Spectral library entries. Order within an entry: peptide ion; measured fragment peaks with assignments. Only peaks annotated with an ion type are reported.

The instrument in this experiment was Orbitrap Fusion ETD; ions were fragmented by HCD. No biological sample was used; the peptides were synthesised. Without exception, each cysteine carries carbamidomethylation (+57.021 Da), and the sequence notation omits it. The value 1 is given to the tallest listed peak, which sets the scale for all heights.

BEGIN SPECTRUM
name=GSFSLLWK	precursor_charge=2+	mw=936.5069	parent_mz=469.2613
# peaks
117.066 : 0.269 a2
120.081 : 1.000 immonium F
127.050 : 0.017 b2-18
129.102 : 0.100 y1-18
130.086 : 0.093 y1-17
145.061 : 0.252 b2
147.113 : 0.215 y1
159.092 : 0.116 immonium W
199.180 : 0.021 int(LL-28)
201.124 : 0.048 int(SL)
207.113 : 0.246 int(SF-28)
217.098 : 0.020 int(SF-18)
227.175 : 0.042 int(LL)
235.109 : 0.136 int(SF)
274.118 : 0.158 b3-18
292.130 : 0.016 b3
300.170 : 0.051 int(LW)
314.208 : 0.099 int(SLL)
316.167 : 0.043 y2-17
330.181 : 0.073 int(FSL-18)
333.192 : 0.550 y2
348.190 : 0.059 int(FSL)
361.151 : 0.023 b4-18
379.160 : 0.019 b4
388.232 : 0.022 y6-18^2
397.233 : 0.106 y6^2
431.743 : 0.044 y7-18^2
446.278 : 0.269 y3
460.257 : 0.119 prec-18^2
461.276 : 0.047 int(FSLL)
474.230 : 0.018 b5-18
500.287 : 0.056 int(SLLW)
559.361 : 0.323 y4
587.315 : 0.016 b6-18
628.380 : 0.020 y5-18
646.392 : 0.984 y5
775.455 : 0.043 y6-18
793.461 : 0.497 y6
END SPECTRUM
Conf.: 0.99

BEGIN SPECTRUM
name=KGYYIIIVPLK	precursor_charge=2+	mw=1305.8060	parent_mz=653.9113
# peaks
101.107 : 0.021 a1
129.102 : 0.465 y1-18
130.086 : 0.094 y1-17
136.076 : 0.056 immonium Y
147.113 : 0.394 y1
183.149 : 0.056 int(PL-28)
186.125 : 0.029 b2
211.144 : 0.126 int(PL)
242.187 : 0.025 y2-18
260.196 : 0.048 y2
339.238 : 0.033 y3-18
349.187 : 0.052 b3
357.250 : 1.000 y3
426.255 : 0.029 b7^2
456.318 : 0.130 y4
475.790 : 0.043 b8^2
512.249 : 0.098 b4
569.397 : 0.050 y5
625.333 : 0.161 b5
645.396 : 0.114 prec-17^2
682.488 : 0.122 y6
738.420 : 0.192 b6
795.575 : 0.125 y7
823.513 : 0.033 a7
851.505 : 0.281 b7
950.574 : 0.601 b8
958.634 : 0.128 y8
1121.694 : 0.037 y9
1178.724 : 0.244 y10
END SPECTRUM
Conf.: 0.99